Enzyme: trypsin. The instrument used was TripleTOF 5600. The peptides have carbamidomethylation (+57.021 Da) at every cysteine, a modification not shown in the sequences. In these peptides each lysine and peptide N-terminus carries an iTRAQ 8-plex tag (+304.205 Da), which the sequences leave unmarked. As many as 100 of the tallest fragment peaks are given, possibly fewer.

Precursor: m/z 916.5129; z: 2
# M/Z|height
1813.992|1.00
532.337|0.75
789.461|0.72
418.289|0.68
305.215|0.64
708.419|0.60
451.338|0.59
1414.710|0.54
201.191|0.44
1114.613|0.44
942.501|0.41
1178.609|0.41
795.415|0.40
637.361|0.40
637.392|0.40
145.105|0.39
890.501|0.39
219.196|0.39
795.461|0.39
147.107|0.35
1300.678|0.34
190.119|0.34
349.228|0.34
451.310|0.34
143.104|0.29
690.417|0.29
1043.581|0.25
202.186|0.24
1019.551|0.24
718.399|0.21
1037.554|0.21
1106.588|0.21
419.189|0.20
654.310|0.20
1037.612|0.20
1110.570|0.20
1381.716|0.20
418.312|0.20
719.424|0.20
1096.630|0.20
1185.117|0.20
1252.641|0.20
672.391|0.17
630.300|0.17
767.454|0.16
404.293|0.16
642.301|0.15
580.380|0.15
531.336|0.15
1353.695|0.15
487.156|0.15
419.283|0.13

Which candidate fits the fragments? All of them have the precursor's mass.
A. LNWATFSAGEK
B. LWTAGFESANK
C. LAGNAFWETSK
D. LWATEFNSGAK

A; LNWATFSAGEK. Matched fragment ions of the b and y series: 16 for A, 4 for B, 4 for C and 4 for D.

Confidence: confident
Fragment ions:
451.310 y1+
637.392 y3+
708.419 y4+
795.461 y5+
942.501 y6+
1043.581 y7+
1114.613 y8+
1300.678 y9+
1414.710 y10+
418.289 b1+
532.337 b2+
789.461 b4+
890.501 b5+
1037.554 b6+
1252.641 b9+
1381.716 b10+
1019.551 b6-H2O+
1106.588 b7-H2O+
1178.609 b8-NH3+
690.417 a3+